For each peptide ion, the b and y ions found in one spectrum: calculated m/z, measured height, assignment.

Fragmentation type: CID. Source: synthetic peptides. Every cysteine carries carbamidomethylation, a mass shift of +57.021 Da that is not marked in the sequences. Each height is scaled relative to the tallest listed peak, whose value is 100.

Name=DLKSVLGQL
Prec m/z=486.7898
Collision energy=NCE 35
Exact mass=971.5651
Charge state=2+
m/z,Int.,assignment
222.626,1,b4 2+
229.118,26,b2
260.160,5,y2
272.160,1,b5 2+
317.182,46,y3
328.703,1,b6 2+
357.213,19,b3
372.734,1,y7 2+
421.243,70,b8 2+
429.276,3,y8 2+
430.266,40,y4
444.245,3,b4
529.334,3,y5
543.314,36,b5
616.366,37,y6
656.398,100,b6
713.419,14,b7
744.461,58,y7
841.478,57,b8
END

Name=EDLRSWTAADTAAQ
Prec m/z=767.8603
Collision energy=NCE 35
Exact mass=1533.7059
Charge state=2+
m/z,Int.,assignment
218.114,6,y2
245.077,1,b2
289.151,11,y3
358.161,1,b3
390.198,14,y4
480.233,2,b8 2+
505.225,31,y5
514.262,18,b4
573.265,3,b10 2+
576.262,32,y6
589.283,2,y11 2+
601.294,6,b5
623.789,13,b11 2+
645.826,22,y12 2+
647.299,31,y7
659.307,30,b12 2+
694.826,79,b13 2+
703.339,8,y13 2+
748.347,26,y8
787.373,27,b6
888.421,42,b7
934.427,5,y9
959.458,48,b8
1021.458,11,y10
1030.495,85,b9
1145.522,46,b10
1177.560,5,y11
1246.570,30,b11
1290.644,2,y12
1317.607,80,b12
1388.644,100,b13
1405.671,1,y13
END

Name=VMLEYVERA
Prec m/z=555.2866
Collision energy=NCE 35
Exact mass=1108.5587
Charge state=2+
m/z,Int.,assignment
231.116,21,b2
246.156,6,y2
344.200,9,b3
375.199,15,y3
440.232,14,y7 2+
473.243,15,b4
474.267,23,y4
505.752,6,y8 2+
510.763,100,b8 2+
636.306,12,b5
637.330,34,y5
735.375,10,b6
766.373,27,y6
864.417,6,b7
879.457,61,y7
1010.498,2,y8
1020.518,1,b8
END

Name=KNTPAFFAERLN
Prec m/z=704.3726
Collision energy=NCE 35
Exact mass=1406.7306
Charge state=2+
m/z,Int.,assignment
243.145,8,b2
246.145,1,y2
330.179,1,b6 2+
344.193,9,b3
375.201,1,y6 2+
402.246,8,y3
439.232,1,b8 2+
441.246,1,b4
484.253,1,y8 2+
512.283,2,b5
531.289,6,y4
532.780,10,y9 2+
581.804,14,b10 2+
583.304,6,y10 2+
602.326,19,y5
638.346,16,b11 2+
640.325,3,y11 2+
659.351,7,b6
749.394,27,y6
806.420,5,b7
877.457,3,b8
896.462,21,y7
967.500,10,y8
1006.499,7,b9
1064.552,100,y9
1162.600,1,b10
1165.600,26,y10
1275.684,1,b11
1279.643,32,y11
END

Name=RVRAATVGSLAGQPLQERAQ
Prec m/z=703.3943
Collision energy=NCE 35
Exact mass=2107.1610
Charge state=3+
m/z,Int.,assignment
206.643,1,b3 2+
218.114,1,y2
242.161,1,b4 2+
252.132,1,y4 2+
256.177,1,b2
277.680,1,b5 2+
316.162,1,y5 2+
328.204,1,b6 2+
374.215,7,y3
377.738,2,b7 2+
406.248,3,b8 2+
412.278,3,b3
421.230,8,y7 2+
449.764,16,b9 2+
483.315,6,b4
485.259,2,y8 2+
503.257,11,y4
506.307,23,b10 2+
513.770,1,y9 2+
541.825,19,b11 2+
549.289,1,y10 2+
554.352,1,b5
570.336,23,b12 2+
605.831,6,y11 2+
631.316,57,y5
634.365,72,b13 2+
649.347,9,y12 2+
655.400,24,b6
677.857,5,y13 2+
682.891,18,b14 2+
727.392,2,y14 2+
739.434,11,b15 2+
744.400,12,y6
754.468,3,b7
803.463,10,b16 2+
811.490,5,b8
813.434,3,y16 2+
841.453,100,y7
867.984,23,b17 2+
898.522,7,b9
946.035,2,b18 2+
969.511,7,y8
976.537,6,y19 2+
981.553,41,b19 2+
1011.606,3,b10
1026.533,34,y9
1082.643,3,b11
1097.570,15,y10
1139.664,3,b12
1210.654,2,y11
1267.723,4,b13
1297.686,1,y12
1354.707,1,y13
1453.776,1,y14
1554.823,1,y15
1625.861,1,y16
1696.898,1,y17
1734.961,1,b17
END

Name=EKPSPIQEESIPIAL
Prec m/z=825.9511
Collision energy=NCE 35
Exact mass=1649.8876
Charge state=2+
m/z,Int.,assignment
258.145,1,b2
316.223,1,y3
355.198,1,b3
413.276,71,y4
442.230,2,b4
455.237,1,b8 2+
519.759,1,b9 2+
526.360,3,y5
539.282,4,b5
563.275,1,b10 2+
613.392,1,y6
619.817,1,b11 2+
652.366,9,b6
668.343,9,b12 2+
724.885,21,b13 2+
742.435,6,y7
760.404,31,b14 2+
761.430,6,y14 2+
780.425,6,b7
871.477,2,y8
909.468,4,b8
999.536,3,y9
1038.510,5,b9
1112.620,1,y10
1125.542,4,b10
1209.672,2,y11
1238.626,100,b11
1296.705,1,y12
1335.679,1,b12
1393.757,10,y13
1448.763,2,b13
1519.800,1,b14
END

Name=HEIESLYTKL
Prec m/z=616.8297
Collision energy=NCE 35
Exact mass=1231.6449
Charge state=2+
m/z,Int.,assignment
260.197,25,y2
267.109,52,b2
319.200,1,y5 2+
355.179,2,b6 2+
361.245,19,y3
362.716,4,y6 2+
380.193,14,b3
427.237,1,y7 2+
436.711,2,b7 2+
483.779,1,y8 2+
487.235,15,b8 2+
509.235,20,b4
524.308,21,y4
548.300,1,y9 2+
551.282,17,b9 2+
596.267,7,b5
637.392,4,y5
709.352,36,b6
724.424,16,y6
853.467,29,y7
872.415,88,b7
966.551,94,y8
973.463,100,b8
1095.593,41,y9
1101.557,7,b9
END

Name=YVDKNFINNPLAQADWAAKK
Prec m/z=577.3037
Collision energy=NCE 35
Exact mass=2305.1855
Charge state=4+
m/z,Int.,assignment
209.145,1,y4 2+
240.134,1,y6 3+
263.139,7,b2
275.208,1,y2
302.184,2,y5 2+
306.500,1,y8 3+
310.656,1,b5 2+
330.179,1,y9 3+
346.245,1,y3
359.698,1,y6 2+
378.166,1,b3
384.190,2,b6 2+
400.224,1,y11 3+
417.282,1,y4
438.238,2,y12 3+
459.246,1,y8 2+
476.253,5,y13 3+
494.764,2,y9 2+
497.753,3,b8 2+
506.261,4,b4
551.306,4,y10 2+
554.775,6,b9 2+
603.301,5,b10 2+
603.361,5,y5
620.304,2,b5
643.683,3,y17 3+
656.854,11,y12 2+
659.843,5,b11 2+
695.362,1,b12 2+
713.875,100,y13 2+
715.048,52,y19 3+
718.388,2,y6
759.391,1,b13 2+
767.372,16,b6
770.418,7,y14 2+
789.425,2,y7
843.952,1,y15 2+
852.423,2,b15 2+
880.456,4,b7
900.973,2,y16 2+
917.484,1,y8
945.463,1,b16 2+
988.521,1,y9
994.499,2,b8
1016.500,1,b18 2+
1022.534,1,y18 2+
1080.547,1,b19 2+
1101.605,1,y10
1108.542,1,b9
1198.658,1,y11
1312.701,1,y12
1318.679,1,b11
1389.716,1,b12
END

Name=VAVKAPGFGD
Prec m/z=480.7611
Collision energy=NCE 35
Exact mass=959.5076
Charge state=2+
m/z,Int.,assignment
171.113,30,b2
191.066,11,y2
235.160,2,b5 2+
270.181,10,b3
312.197,1,b7 2+
338.135,4,y3
346.174,1,y7 2+
385.732,3,b8 2+
395.708,29,y8 2+
398.276,11,b4
414.242,35,b9 2+
431.227,10,y9 2+
469.313,20,b5
492.209,23,y5
563.246,14,y6
566.366,2,b6
623.388,4,b7
691.341,42,y7
770.456,21,b8
790.409,100,y8
827.477,10,b9
861.446,11,y9
END

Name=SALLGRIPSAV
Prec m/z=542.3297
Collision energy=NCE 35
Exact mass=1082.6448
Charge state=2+
m/z,Int.,assignment
159.076,2,b2
189.123,2,y2
272.160,36,b3
276.155,1,y3
356.229,1,b7 2+
373.208,93,y4
385.245,31,b4
404.756,5,b8 2+
406.753,7,y8 2+
442.266,3,b5
448.272,2,b9 2+
463.295,50,y9 2+
483.790,68,b10 2+
486.292,11,y5
498.814,1,y10 2+
598.367,9,b6
642.393,5,y6
699.415,90,y7
711.451,100,b7
808.504,1,b8
812.499,31,y8
895.536,6,b9
925.583,4,y9
966.573,4,b10
END

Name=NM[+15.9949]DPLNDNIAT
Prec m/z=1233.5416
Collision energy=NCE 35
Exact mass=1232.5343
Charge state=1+
m/z,Int.,assignment
377.113,1,b3
418.230,1,y4
474.165,1,b4
533.257,1,y5
587.249,6,b5
647.299,1,y6
701.292,8,b6
760.384,1,y7
816.319,16,b7
857.436,36,y8
930.362,12,b8
972.463,11,y9
1043.446,100,b9
1114.483,74,b10
1119.499,3,y10
END